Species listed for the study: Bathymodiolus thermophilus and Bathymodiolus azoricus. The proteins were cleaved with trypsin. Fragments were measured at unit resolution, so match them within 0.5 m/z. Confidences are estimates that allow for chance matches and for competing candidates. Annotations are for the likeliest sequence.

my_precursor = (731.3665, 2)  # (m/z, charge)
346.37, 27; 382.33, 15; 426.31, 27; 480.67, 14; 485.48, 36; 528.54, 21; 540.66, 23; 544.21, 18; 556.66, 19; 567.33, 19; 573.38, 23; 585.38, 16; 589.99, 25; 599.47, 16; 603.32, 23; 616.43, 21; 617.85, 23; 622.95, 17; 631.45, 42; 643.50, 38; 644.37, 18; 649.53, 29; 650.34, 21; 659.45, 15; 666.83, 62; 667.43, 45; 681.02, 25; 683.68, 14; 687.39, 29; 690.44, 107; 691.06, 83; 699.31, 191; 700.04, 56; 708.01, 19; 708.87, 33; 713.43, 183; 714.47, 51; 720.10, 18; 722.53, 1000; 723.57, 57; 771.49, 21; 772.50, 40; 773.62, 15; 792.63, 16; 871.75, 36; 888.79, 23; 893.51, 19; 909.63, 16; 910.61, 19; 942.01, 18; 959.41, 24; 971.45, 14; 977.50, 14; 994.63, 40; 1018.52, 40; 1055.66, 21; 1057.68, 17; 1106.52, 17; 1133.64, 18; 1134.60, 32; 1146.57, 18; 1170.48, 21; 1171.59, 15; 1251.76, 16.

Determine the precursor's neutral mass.
1460.718 Da, where the mass equals 2 times (m/z − 1.00728).

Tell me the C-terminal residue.
Lysine, symbol K.

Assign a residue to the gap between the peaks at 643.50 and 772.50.
That is a gap of 129.00, so it matches glutamate (E) (residue mass 129.04).

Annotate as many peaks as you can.
ion	m/z
y5	485.48
y7 +SA	643.50
y8 +E	772.50
y12^2	631.45
b6	690.44
b9 +ESA	977.50
b4-18	426.31
b5-18	573.38
precursor-18^2	722.53
y7 iso1	644.37
y8 iso1	773.62

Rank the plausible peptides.
EAKDM[Oxidation]VESAPAAVK - very high, 99%

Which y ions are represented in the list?
y5, y7, y8 and y12.